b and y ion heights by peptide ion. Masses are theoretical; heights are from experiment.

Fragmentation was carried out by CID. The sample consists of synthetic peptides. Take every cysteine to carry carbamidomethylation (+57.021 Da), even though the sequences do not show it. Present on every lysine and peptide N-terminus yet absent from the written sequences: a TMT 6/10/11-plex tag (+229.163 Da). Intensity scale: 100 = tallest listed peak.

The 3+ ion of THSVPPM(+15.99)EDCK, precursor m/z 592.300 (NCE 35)
	376.2757/2.00 (y1)
	468.2768/1.00 (b2)
	498.2627/2.00 (b7++)
	512.7357/1.00 (y6++)
	536.3064/2.00 (y2)
	555.3088/3.00 (b3)
	561.2621/100.00 (y7++)
	562.7840/17.00 (b8++)
	620.2975/1.00 (b9++)
	651.3333/2.00 (y3)
	654.3773/36.01 (b4)
	780.3759/1.00 (y4)
	1024.4641/1.00 (y6)

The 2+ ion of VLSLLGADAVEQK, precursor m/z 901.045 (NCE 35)
	329.2386/21.00 (b1)
	376.2757/17.00 (y1)
	442.3227/22.00 (b2)
	504.3343/28.00 (y2)
	529.3547/34.01 (b3)
	633.3769/28.00 (y3)
	642.4388/54.98 (b4)
	732.4453/16.00 (y4)
	755.5228/73.00 (b5)
	803.4824/77.00 (y5)
	812.5443/29.00 (b6)
	883.5814/25.00 (b7)
	918.5094/25.00 (y6)
	989.5465/21.00 (y7)
	998.6083/60.99 (b8)
	1046.5680/100.00 (y8)
	1069.6455/20.00 (b9)
	1159.6520/52.00 (y9)
	1168.7139/21.00 (b10)
	1272.7361/17.00 (y10)
	1297.7565/20.00 (b11)
	1359.7681/28.00 (y11)
	1425.8151/10.00 (b12)
	1472.8522/29.00 (y12)

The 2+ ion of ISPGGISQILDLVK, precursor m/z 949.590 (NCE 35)
	343.2543/20.00 (b1)
	376.2757/37.99 (y1)
	430.2863/33.01 (b2)
	475.3441/16.00 (y2)
	584.3605/4.00 (b4)
	588.4282/89.01 (y3)
	641.3820/12.00 (b5)
	686.4241/1.00 (y11++)
	703.4551/25.00 (y4)
	734.9504/11.00 (y12++)
	754.4661/23.00 (b6)
	778.4665/9.00 (y13++)
	816.5392/28.00 (y5)
	841.4981/9.00 (b7)
	929.6233/15.00 (y6)
	969.5566/17.00 (b8)
	1057.6819/8.00 (y7)
	1082.6407/18.01 (b9)
	1144.7139/35.01 (y8)
	1195.7247/17.00 (b10)
	1257.7980/4.00 (y9)
	1310.7517/100.00 (b11)
	1314.8195/5.00 (y10)
	1371.8409/10.00 (y11)
	1423.8358/18.99 (b12)
	1468.8937/72.02 (y12)
	1522.9042/37.99 (b13)
	1555.9257/49.00 (y13)

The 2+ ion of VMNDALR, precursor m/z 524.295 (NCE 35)
	175.1190/18.01 (y1)
	288.2030/2.00 (y2)
	329.2386/10.00 (b1)
	359.2401/83.01 (y3)
	360.1789/20.00 (y6++)
	460.2791/6.00 (b2)
	474.2671/2.00 (y4)
	574.3220/4.00 (b3)
	588.3100/3.00 (y5)
	689.3490/100.00 (b4)
	719.3505/14.00 (y6)
	760.3861/29.00 (b5)
	873.4702/20.00 (b6)